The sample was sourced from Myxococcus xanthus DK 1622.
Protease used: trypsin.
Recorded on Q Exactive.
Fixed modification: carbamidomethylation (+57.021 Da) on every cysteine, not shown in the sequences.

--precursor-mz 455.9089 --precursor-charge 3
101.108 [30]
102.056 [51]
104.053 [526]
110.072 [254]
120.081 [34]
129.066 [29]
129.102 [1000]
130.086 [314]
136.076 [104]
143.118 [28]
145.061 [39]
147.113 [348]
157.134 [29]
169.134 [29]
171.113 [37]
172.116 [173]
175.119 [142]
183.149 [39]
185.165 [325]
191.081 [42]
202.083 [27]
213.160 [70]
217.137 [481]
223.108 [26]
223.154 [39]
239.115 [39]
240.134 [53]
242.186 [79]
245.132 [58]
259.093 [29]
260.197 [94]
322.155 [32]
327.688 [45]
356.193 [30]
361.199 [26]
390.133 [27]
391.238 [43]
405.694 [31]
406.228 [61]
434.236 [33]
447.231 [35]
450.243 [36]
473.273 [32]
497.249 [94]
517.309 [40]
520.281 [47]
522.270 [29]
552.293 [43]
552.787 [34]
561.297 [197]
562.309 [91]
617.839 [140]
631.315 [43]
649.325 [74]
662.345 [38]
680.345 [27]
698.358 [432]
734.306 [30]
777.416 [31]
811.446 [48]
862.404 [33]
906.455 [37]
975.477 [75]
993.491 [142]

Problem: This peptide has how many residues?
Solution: The peptide has 11 residues.

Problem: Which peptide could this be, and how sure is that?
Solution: MLKSEKEEMIK
Match confidence: secure

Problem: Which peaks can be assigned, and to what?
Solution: y1-H2O 129.102 | imm. M 104.053 | a2 217.137 | y1 147.113 | y1-NH3 130.086 | y9 2+ 561.297 | y8 993.491 | y10 2+ 617.839 | y8 2+ 497.249 | y2 260.197 | y2-H2O 242.186 | b8 975.477 | y5 649.325 | b2 245.132 | imm. E 102.056 | y4 520.281 | y9-H2O 2+ 552.293 | y3 391.238 | y5-H2O 631.315 | y7 906.455 | y9-NH3 2+ 552.787 | internal-KSEK 473.273 | y6 777.416 | imm. K 101.108 | internal-EE 259.093 | internal-EEM 390.133